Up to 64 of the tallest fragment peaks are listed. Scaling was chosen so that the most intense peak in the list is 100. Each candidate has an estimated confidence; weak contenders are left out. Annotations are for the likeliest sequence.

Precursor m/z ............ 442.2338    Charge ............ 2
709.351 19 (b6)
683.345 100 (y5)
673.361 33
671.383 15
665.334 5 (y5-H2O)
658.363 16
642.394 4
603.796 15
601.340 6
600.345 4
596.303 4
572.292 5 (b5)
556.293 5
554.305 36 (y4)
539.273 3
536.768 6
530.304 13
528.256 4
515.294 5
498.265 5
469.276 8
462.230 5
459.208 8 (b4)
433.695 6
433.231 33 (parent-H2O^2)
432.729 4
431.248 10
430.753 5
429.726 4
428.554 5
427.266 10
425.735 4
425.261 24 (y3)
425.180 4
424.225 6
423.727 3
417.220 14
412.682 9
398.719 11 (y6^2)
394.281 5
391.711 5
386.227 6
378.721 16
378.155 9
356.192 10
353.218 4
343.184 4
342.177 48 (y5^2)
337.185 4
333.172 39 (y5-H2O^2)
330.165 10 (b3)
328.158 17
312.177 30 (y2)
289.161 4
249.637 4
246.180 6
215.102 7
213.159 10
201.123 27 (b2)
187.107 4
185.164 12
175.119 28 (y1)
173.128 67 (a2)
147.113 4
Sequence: SLQ[+0.9840]ELHR
Match probability: 99%
Competing matches: none
Elemental formula: C37H62N12O13
Calculated mass: 882.4559 Da
Intensity explained: 57%
Observed mass: 882.453 Da
Residues the ladder does not order: none

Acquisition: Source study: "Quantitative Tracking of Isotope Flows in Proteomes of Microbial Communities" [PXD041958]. The study develops a proteomic stable isotope probing method that identifies and quantifies 15N incorporation into thousands of proteins from microbial community samples. It was validated with acid mine drainage biofilm standards of known 15N enrichment and then used to follow 15N flow from established into regrowing biofilms over time. These runs are repeat injections of one dynamic SIP sample at the first time point. Sample conditions: organism: acid mine drainage microbial community; material: biofilm; time: time point 0; setting: laboratory bioreactor, 40 °C, aerobic. Proteolytic enzyme: trypsin. Spectra were acquired by CID fragmentation; the instrument was LTQ Orbitrap Velos.